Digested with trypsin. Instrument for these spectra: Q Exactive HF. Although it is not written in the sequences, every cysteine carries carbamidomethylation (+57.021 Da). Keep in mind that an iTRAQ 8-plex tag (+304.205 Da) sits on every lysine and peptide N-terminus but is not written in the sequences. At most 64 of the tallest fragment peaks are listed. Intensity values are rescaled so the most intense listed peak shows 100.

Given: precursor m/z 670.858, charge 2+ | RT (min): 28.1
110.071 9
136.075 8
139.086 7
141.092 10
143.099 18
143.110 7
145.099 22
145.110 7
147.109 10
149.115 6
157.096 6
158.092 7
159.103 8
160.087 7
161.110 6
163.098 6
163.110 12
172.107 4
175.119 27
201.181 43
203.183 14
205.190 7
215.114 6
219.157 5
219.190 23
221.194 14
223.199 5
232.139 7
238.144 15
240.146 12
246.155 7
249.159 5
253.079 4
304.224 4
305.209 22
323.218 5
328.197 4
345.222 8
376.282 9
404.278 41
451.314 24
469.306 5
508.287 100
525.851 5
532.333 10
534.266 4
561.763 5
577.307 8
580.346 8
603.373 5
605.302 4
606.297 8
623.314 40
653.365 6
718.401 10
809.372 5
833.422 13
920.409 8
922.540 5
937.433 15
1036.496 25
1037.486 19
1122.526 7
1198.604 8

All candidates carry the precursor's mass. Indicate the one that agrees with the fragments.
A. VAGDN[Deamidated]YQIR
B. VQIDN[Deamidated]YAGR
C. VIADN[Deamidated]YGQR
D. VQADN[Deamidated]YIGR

VQADN[Deamidated]YIGR, labeled D.

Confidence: 0.99
Annotation:
ion	m/z
y(4)	508.287
b(1)	404.278
y(5)	623.314
y(1)	175.119
tag ion	305.209
y(8)	937.433
b(5)	833.422
b(4)	718.401
b(2)	532.333
a(1)	376.282
Imm-Y	136.075
y(3)	345.222
y(8)-NH3	920.409
y(2)	232.139
y(1)-NH3	158.092
y(2)-NH3	215.114
y(7)	809.372
b(3)	603.373
y(3)-NH3	328.197